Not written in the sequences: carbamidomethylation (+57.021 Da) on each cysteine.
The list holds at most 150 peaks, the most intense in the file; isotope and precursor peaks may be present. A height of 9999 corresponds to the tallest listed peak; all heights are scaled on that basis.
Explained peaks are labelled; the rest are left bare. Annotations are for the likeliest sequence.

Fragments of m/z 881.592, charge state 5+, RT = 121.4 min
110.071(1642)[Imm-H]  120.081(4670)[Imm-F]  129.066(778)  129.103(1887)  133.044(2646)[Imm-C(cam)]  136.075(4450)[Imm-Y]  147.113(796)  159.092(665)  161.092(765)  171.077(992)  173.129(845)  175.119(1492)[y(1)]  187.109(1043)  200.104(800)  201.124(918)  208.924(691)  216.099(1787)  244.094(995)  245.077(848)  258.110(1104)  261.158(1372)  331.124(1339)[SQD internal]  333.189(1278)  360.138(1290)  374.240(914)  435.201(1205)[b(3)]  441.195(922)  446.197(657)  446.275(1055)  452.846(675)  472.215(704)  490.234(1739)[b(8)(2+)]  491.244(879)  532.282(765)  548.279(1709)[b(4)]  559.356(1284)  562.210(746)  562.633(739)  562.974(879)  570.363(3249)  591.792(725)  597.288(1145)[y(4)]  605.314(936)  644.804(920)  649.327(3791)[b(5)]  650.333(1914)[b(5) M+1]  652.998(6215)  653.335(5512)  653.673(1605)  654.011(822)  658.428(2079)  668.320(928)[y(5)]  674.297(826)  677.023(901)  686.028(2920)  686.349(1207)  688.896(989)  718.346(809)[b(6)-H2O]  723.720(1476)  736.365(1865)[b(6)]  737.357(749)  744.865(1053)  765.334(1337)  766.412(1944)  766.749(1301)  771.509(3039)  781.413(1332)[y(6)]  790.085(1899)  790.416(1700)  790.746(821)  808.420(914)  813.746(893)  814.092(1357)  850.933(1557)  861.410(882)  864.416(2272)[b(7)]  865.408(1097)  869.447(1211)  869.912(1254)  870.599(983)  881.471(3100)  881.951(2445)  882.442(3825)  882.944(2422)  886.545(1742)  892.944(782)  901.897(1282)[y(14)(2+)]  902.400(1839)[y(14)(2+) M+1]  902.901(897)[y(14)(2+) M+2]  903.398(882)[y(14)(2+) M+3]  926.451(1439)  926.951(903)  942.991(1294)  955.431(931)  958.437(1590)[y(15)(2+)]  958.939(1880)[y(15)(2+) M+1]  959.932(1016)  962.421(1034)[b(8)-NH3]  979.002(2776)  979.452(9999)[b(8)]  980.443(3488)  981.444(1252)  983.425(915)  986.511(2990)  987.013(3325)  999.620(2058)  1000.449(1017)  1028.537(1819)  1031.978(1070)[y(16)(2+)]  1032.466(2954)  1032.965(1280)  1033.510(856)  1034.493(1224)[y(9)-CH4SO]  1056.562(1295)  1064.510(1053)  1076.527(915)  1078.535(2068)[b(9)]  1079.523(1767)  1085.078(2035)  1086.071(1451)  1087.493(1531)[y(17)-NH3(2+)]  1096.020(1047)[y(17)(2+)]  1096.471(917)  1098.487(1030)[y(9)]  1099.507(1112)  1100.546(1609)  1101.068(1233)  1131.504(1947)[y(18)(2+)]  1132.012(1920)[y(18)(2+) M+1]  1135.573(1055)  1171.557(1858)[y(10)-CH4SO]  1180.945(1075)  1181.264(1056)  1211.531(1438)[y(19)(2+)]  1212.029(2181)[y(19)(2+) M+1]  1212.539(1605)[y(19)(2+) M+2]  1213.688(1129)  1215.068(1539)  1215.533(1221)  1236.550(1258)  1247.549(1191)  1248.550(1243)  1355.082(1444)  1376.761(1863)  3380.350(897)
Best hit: RYN(deam)LTSQDVGSGTSNNSQACAQFLEQYFHDSDLAQFM(ox)R with an M+1 precursor, 30%; else RYN(deam)LTSQDVGSGTSN(deam)NSQACAQFLEQYFHDSDLAQFM(ox)R, 20%; else RYN(deam)LTSQDVGSGTSNN(deam)SQACAQFLEQYFHDSDLAQFM(ox)R, 20%; else RYN(deam)LTSQDVGSGTSNNSQ(deam)ACAQFLEQYFHDSDLAQFM(ox)R, 10%
Protein match: Tripeptidyl-peptidase 1 (TPP1, O14773)
Protein positions: 208-245
Taxon: Homo sapiens
Neutral mass: 4402.924 Da (M+1 peak)

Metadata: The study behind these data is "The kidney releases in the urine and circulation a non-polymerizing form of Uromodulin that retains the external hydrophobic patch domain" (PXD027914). The sample is from Homo sapiens. Conditions of this sample: material: urine; method: Orbitrap Exploris 480, FAIMS 3 compensation voltages, 180 min gradient. Digestion enzyme: trypsin. Ion dissociation was performed by HCD.